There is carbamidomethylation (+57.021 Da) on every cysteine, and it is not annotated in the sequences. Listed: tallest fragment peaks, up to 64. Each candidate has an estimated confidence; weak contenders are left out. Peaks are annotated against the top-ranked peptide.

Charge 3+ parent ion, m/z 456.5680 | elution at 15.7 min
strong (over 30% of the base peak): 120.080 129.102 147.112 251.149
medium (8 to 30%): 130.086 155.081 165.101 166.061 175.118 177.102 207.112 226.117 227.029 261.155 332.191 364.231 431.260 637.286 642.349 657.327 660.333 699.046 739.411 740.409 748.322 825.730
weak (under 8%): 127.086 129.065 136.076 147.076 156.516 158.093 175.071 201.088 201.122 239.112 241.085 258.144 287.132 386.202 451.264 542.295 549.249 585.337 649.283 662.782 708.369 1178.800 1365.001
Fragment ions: 147.112 = y1, 261.155 = y2, 332.191 = y3, 431.260 = y4, 660.333 = y6, 251.149 = b2, 364.231 = b3, 451.264 = b4, 708.369 = b6, 129.102 = y1-H2O, 130.086 = y1-NH3
Match: IHISQEDNVANK (prob. 0.99)
Modified residues: none
Chemical formula: C57H94N18O21
Calculated mass: 1366.6841 Da
Explained intensity: 36%
Neutral mass: 1366.682 Da
Residues whose order the peaks leave open: I1-H2, Q5-E6, D7-N8

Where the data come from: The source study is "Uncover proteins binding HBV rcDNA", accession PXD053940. The biological material was derived from Homo sapiens. Digest: trypsin. Spectra were acquired by HCD fragmentation; the instrument was Orbitrap Exploris 480.